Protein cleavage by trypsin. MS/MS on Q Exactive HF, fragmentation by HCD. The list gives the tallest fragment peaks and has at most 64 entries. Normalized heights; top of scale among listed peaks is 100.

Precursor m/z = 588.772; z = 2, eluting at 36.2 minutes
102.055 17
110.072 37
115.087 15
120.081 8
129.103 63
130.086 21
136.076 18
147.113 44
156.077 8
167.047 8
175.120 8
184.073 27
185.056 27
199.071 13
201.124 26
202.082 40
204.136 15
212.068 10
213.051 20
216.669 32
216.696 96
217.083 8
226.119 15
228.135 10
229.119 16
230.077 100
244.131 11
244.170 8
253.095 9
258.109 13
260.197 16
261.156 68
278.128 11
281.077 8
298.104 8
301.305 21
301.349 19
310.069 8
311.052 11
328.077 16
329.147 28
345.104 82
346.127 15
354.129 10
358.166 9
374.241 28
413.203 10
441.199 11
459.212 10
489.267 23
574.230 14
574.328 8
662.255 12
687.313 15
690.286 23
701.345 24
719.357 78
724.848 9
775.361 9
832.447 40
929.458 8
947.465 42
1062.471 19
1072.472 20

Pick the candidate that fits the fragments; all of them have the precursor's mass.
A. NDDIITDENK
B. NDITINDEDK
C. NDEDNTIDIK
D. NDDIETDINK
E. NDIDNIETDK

The answer is D.

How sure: confident
Peak identities: 230.077 is b2 | 345.104 is b3 | 719.357 is y6 | 261.156 is y2 | 129.103 is y1-18 | 147.113 is y1 | 947.465 is y8 | 832.447 is y7 | 202.082 is a2 | 374.241 is y3 | 201.124 is DI-28 internal | 701.345 is y6-18 | 489.267 is y4 | 130.086 is y1-17 | 213.051 is b2-17 | 102.055 is imm. E | 328.077 is b3-17 | 229.119 is DI internal | 346.127 is ETD internal | 199.071 is TD-18 internal | 244.131 is y2-17 | 459.212 is DIET internal | 212.068 is b2-18 | 228.135 is IN internal | 929.458 is y8-18 | 217.083 is TD internal